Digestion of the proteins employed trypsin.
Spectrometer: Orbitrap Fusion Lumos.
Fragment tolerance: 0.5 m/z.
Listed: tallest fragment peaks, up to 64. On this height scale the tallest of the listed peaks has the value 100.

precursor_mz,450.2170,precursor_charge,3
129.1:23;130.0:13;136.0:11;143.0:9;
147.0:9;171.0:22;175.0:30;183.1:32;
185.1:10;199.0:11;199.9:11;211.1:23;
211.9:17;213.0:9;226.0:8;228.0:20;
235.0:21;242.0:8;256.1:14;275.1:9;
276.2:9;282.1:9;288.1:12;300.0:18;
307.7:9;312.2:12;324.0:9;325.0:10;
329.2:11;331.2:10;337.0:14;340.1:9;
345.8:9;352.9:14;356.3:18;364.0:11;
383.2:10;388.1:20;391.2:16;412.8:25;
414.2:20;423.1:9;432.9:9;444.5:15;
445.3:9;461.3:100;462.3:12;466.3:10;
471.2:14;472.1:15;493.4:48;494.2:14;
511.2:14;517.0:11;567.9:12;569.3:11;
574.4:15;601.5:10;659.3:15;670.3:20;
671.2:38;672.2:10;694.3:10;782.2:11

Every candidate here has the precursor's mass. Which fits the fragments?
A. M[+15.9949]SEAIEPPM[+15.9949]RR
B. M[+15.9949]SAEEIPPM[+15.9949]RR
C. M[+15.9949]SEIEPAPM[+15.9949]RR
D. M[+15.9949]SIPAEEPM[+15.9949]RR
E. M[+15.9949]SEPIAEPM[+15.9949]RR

Best fit: E
Count the b and y ions that match: 9 for A, 7 for B, 8 for C, 7 for D and 12 for E.

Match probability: 99%
Ion assignments: 175.0 [y1+]; 331.2 [y2+]; 352.9 [y5++]; 493.4 [y8++]; 601.5 [y10++]; 235.0 [b2+]; 364.0 [b3+]; 461.3 [b4+]; 574.4 [b5+]; 462.3 [b4+ 13C]